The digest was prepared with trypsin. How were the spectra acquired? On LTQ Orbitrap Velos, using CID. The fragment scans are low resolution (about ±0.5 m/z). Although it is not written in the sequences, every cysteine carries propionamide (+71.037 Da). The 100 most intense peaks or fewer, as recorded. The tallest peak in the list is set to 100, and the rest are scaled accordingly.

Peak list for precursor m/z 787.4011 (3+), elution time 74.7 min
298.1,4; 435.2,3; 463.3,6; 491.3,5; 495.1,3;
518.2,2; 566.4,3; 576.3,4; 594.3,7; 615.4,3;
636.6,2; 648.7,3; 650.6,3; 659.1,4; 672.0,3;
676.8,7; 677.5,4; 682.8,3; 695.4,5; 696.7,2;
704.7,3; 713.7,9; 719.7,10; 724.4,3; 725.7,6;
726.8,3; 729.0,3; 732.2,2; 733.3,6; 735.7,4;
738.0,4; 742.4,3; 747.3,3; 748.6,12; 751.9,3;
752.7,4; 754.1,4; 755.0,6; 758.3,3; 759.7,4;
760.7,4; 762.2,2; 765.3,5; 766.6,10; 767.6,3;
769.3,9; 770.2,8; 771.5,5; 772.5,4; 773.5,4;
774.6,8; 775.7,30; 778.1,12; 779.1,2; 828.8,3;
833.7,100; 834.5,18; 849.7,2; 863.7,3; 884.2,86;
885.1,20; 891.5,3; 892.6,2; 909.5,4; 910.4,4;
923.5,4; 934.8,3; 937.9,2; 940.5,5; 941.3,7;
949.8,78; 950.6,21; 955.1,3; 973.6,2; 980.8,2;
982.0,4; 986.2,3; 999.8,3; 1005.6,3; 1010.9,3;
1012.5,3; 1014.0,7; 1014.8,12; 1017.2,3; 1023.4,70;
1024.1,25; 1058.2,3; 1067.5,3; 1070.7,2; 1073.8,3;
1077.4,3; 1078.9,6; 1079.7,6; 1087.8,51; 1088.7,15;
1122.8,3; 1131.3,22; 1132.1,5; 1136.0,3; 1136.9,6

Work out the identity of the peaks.
833.7: y(15)++, 884.2: y(16)++, 949.8: y(17)++, 1023.4: y(18)++, 1087.8: y(19)++, 1131.3: y(20)++, 463.3: b(4), 594.3: b(5), 695.4: b(6), 923.5: b(8), 748.6: y(20)-H2O+++

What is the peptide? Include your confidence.
VSEFMTPMSSIVYANKDVTLK, 99%